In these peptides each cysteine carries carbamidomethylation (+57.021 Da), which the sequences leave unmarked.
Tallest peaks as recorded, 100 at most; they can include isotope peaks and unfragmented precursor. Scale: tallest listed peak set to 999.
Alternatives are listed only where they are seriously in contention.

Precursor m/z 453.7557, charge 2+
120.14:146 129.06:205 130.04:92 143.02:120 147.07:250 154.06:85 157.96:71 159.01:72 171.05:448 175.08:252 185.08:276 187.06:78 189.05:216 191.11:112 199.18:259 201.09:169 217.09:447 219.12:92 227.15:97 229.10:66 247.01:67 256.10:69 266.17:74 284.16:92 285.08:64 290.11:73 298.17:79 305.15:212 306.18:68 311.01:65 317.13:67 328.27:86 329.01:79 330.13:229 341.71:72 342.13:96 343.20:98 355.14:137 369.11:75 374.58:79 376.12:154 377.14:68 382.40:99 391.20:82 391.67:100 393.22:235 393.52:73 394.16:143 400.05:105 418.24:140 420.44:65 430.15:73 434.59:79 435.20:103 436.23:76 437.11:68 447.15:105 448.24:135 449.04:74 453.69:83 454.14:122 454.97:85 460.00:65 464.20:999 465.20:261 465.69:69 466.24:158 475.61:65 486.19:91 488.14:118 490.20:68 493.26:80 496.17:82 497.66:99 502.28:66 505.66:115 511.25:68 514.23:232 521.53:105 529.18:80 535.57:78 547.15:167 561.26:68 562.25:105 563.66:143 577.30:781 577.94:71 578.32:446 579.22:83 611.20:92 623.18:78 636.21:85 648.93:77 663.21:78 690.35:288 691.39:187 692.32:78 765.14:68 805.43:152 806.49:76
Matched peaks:
m/z 175.08: y1 +R
m/z 393.22: y3 +AF
m/z 464.20: y4 +A
m/z 577.30: y5 +L
m/z 690.35: y6 +L
m/z 805.43: y7 +D
m/z 217.09: b2 +TD
m/z 330.13: b3 +L
m/z 514.23: b5 +LA
m/z 305.15: y2-NH3
m/z 376.12: y3-NH3
m/z 189.05: a2
m/z 120.14: imm. F
m/z 465.20: y4 isotope
m/z 806.49: y7 isotope
Likeliest peptide: TDLLAAFR
Confidence: very high
Other contenders: none
Theoretical neutral mass: 905.4971 Da | Precursor mass error: -0.2 ppm | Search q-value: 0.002 | Species: Trichodesmium erythraeum | Precursor neutral mass: 905.497 Da | Cleavage: one end was not made by the enzyme | Residues whose order the peaks leave open: A6-F7

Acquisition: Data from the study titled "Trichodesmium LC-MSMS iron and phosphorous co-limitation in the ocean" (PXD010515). The sample is from Trichodesmium erythraeum IMS101. Conditions of this sample: strain: IMS101. Digest: trypsin. MS instrument: Orbitrap Fusion. Fragments were measured at unit resolution, so match them within 0.5 m/z.